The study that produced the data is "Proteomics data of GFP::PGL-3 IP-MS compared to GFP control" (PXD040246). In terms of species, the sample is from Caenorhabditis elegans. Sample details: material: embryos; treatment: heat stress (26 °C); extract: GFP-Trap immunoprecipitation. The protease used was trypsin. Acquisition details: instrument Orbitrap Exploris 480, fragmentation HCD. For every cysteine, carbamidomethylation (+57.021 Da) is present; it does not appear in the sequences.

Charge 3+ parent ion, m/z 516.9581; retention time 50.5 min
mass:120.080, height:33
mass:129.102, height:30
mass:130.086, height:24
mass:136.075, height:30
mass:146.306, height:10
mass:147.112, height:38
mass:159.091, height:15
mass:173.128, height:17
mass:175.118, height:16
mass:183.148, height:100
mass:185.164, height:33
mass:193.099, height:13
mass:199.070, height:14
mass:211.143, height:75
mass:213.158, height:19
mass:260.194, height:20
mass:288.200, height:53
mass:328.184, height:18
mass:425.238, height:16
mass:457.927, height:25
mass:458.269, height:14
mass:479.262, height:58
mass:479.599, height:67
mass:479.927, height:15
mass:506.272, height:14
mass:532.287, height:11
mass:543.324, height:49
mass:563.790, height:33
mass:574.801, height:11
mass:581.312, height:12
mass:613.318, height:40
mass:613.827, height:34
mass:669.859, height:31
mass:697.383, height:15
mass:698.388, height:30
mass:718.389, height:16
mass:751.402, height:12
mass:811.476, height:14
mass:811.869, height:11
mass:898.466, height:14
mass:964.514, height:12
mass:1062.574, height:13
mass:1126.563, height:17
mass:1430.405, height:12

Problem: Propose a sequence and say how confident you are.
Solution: {"LPLVDIM[Oxidation]AHPWIK": "high"}

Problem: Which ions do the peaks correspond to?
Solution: 147.112 is y1, 260.194 is y2, 543.324 is y4, 898.466 is y7, 506.272 is y8^2+, 1126.563 is y9, 563.790 is y9^2+, 613.318 is y10^2+, 669.859 is y11^2+, 718.389 is y12^2+, 479.262 is y12^3+, 211.143 is b2, 129.102 is y1-H2O, 130.086 is y1-NH3, 183.148 is a2, 185.164 is int. LV-CO, 213.158 is int. LV, 328.184 is int. LVD, 425.238 is int. PLVD, 159.091 is imm W, 479.599 is y12^3+ isotope